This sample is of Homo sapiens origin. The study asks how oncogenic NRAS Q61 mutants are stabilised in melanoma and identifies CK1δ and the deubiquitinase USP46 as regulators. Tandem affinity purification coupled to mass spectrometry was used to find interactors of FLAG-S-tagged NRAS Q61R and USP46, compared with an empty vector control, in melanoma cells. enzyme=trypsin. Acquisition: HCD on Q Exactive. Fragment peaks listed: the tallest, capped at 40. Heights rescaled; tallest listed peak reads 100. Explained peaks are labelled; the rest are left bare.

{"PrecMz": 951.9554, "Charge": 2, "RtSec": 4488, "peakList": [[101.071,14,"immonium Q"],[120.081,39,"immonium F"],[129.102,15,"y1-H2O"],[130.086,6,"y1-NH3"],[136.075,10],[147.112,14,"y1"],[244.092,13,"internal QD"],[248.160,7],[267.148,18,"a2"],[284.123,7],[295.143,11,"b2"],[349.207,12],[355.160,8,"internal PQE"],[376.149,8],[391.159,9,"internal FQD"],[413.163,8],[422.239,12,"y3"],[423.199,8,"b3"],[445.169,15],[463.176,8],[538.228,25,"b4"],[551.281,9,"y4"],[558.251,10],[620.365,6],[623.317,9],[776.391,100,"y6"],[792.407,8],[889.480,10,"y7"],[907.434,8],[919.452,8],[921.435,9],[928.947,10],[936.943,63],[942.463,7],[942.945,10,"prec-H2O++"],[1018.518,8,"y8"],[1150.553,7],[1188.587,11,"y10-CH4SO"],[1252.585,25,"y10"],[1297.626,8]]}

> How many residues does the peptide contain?
15 amino acid residues.

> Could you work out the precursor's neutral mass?
1901.896 Da, calculated as (m/z − 1.00728) × 2.

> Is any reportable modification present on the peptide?
Yes. Modification list: oxidation on M7.

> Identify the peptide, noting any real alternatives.
1. FFQDISM(ox)EIPQEFQK (99%)